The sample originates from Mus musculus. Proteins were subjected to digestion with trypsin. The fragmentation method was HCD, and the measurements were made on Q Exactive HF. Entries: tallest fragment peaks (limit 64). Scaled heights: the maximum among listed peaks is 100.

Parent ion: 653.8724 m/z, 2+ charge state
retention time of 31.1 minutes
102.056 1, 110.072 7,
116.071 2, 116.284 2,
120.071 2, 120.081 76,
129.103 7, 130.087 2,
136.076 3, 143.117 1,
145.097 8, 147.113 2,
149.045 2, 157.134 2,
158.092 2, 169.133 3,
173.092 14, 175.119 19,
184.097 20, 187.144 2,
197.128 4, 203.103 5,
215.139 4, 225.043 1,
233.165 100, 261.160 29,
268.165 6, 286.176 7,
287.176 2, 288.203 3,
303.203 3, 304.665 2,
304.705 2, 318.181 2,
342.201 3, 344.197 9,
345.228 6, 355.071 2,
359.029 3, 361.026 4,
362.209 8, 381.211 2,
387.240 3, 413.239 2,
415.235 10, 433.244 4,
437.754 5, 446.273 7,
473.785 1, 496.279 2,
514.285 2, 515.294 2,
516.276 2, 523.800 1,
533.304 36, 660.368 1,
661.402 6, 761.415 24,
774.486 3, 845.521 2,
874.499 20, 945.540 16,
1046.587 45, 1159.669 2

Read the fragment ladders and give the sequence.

The 2+ precursor ion, m/z 653.8724, has neutral mass 1305.730 Da.

In the y series, reading runs from the C-terminus and begins at water plus a proton (19.018):
y1 175.119: +156.101 = R
y2 288.203: +113.084 = L/I
y3 345.228: +57.025 = G
y4 446.273: +101.045 = T
y5 533.304: +87.031 = S
y? 761.415: +228.111 = tentatively D + L/I, or E + V, or M + P, order unknown
y? 874.499: +113.084 = L/I
y? 945.540: +71.041 = A
y? 1046.587: +101.047 = T
y? 1159.669: +113.082 = L/I
Difference between MH+ and the last y ion: 147.07 = F

Reading from the N-terminal end, the b series starts at a proton (1.007):
b2 261.160: +260.153 = tentatively F + L/I, order unknown
b3 362.209: +101.049 = T
b4 433.244: +71.035 = A

Partial sequence: FLTAL<228.111>STGLR. L is written for L/I.

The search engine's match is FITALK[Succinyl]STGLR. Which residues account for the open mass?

The gap of 228.111 is K[Succinyl], calculated 228.111.
Its calculated mass is 1305.729 Da, and the precursor gives 1305.730.

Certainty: near certain
Peaks accounted for: y1 175.119, y2 288.203, y3 345.228, y4 446.273, y5 533.304, y6 761.415, y6^2+ 381.211, y7 874.499, y7^2+ 437.754, y8 945.540, y9 1046.587, y9^2+ 523.800, y10 1159.669, b2 261.160, b3 362.209, b4 433.244, y1-NH3 158.092, y5-H2O 515.294, y5-NH3 516.276, b3-H2O 344.197, b4-H2O 415.235, a2 233.165, internal TA-CO 145.097, internal TA 173.092, internal IT-CO 187.144, internal IT-H2O 197.128, internal IT 215.139, internal ITA-H2O 268.165, internal ITA 286.176, internal LK[Succinyl] 342.201, internal ALK[Succinyl] 413.239, internal TALK[Succinyl] 514.285, F immonium 120.081